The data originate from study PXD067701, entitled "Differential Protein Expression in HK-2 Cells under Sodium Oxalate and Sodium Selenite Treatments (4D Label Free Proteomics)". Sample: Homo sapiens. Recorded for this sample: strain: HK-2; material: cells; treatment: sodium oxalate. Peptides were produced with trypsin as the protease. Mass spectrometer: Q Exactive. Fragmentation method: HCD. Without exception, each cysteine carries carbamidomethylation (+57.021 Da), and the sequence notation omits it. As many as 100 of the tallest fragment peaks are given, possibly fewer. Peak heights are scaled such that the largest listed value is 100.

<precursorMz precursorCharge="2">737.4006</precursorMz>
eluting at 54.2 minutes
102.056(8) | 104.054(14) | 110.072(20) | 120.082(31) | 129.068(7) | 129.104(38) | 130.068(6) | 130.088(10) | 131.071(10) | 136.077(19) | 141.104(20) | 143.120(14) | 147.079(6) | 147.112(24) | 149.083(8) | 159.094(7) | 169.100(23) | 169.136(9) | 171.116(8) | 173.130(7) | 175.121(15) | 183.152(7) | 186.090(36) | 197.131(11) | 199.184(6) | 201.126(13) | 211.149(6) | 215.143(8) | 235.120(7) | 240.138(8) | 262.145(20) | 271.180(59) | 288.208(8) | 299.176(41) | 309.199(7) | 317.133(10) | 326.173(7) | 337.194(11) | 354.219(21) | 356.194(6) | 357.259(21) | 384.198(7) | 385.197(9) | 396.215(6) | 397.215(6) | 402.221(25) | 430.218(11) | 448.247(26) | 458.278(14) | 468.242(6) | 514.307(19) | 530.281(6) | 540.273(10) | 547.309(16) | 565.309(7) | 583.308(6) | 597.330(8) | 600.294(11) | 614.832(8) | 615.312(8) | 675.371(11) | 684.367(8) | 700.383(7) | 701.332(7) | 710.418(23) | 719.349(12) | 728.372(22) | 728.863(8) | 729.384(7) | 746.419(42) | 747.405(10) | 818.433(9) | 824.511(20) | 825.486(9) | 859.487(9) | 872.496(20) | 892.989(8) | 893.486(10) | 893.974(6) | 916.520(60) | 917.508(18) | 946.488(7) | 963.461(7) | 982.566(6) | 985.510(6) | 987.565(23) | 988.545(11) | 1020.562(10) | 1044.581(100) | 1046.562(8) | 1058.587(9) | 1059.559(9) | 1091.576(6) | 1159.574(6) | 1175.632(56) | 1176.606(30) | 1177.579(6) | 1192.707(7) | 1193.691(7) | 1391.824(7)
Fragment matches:
y(1): 147.112
y(2): 262.145
y(4): 448.247
y(5): 547.309
y(6): 675.371
y(7): 746.419
y(8): 859.487
y(9): 916.520
y(10): 987.565
y(11): 1044.581
y(12): 1175.632
b(2): 129.068
b(3): 186.090
b(4): 299.176
b(5): 430.218
b(8): 615.312
b(9): 728.372
y(1)-H2O: 129.104
y(1)-NH3: 130.088
y(5)-NH3: 530.281
y(7)-NH3: 729.384
y(15)-NH3++: 700.383
b(7)-H2O: 540.273
a(4): 271.180
a(5): 402.221
p-NH3++: 728.863
internal-MGAG: 317.133
imm M: 104.054
Peptide candidates:
* GAGLMGAGIAQVSVDK: 99%
PTMs: none
Molecular formula: C62H108N18O21S
Calculated mass: 1472.7657 Da
Precursor error: +14.2 ppm
Share of listed intensity explained: 48%
Backbone bonds with an ion: 13 of 15
Source protein: Trifunctional enzyme subunit alpha, mitochondrial (HADHA, P40939)
Residues: 368-383
Observed mass: 1472.787 Da
Peptide ends: one end was not made by the enzyme
Order not shown by the fragments: G1-A2, S13-V14